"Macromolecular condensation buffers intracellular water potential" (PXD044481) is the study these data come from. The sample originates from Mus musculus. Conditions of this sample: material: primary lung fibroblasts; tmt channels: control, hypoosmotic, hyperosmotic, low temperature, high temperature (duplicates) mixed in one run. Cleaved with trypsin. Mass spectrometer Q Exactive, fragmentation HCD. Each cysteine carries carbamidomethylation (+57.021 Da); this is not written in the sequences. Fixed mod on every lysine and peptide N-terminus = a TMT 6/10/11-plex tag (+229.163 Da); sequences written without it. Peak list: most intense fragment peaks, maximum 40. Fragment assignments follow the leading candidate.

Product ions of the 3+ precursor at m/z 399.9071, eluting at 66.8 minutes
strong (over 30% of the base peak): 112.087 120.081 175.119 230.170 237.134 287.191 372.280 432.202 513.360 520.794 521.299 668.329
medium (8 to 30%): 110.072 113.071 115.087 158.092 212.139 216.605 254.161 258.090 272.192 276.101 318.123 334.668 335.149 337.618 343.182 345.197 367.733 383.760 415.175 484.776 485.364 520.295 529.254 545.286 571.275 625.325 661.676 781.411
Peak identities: y1 +R 175.119, y2 +C 335.149, y3 +P 432.202, y3++ 216.605, y5++ +PR 343.182, b1 +G 287.191, b3 +LL 513.360, b5++ +PR 383.760, y1-NH3 158.092, y2-NH3 318.123, y3-NH3 415.175, y4-NH3 571.275, y5-NH3 668.329, y5-NH3++ 334.668, y6-NH3 781.411, a2 372.280, a3 485.364, internal-PR 254.161, internal-PC 258.090, immonium R-NH3 112.087, cleaved tag 230.170
Top hit: GLLPRPCR (98%)
Modifications: only the fixed ones; Elemental formula: C49[13C]4H93N16[15N]O12S; Mass error: -1.7 ppm; Share of listed intensity explained: 66%; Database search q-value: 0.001; Organism: Mus musculus; Measured neutral mass: 1196.699 Da